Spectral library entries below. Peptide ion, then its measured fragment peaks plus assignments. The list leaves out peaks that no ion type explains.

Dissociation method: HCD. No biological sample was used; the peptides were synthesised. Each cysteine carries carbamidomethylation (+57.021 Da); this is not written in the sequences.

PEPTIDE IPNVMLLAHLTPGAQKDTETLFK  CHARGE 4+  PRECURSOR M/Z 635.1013
110.071 260 immonium H
120.081 286 immonium F
129.102 440 y1-H2O+
130.086 100 y1-NH3+
147.113 202 y1+
183.149 168 a2+
186.124 138 internal NV-CO
211.144 120 b2+
212.103 366 internal PN
214.118 86 internal NV
226.118 92 internal PGA
294.181 170 y2+
311.172 201 internal PNV
495.284 178 b9++
555.294 102 b5+
562.633 125 y15+++
606.833 743 y22++++
607.080 999 y22++++ isotope
607.332 889 y22++++ 2nd isotope
661.701 102 y18+++
662.035 141 y18+++ isotope
667.853 342 y12++
705.385 239 y19+++
718.382 284 y13++
738.408 305 y6+
774.921 151 y14++
776.419 335 y21+++
808.770 195 y22+++
843.441 185 y15++
853.433 256 y7+
878.960 151 y16++
879.466 243 y16++ isotope
935.505 128 y17++
981.533 138 y8+
992.043 76 y18++
1057.575 178 y19++
1091.595 82 y9-H2O+
1334.692 138 y12+
Assignment confidence: 0.99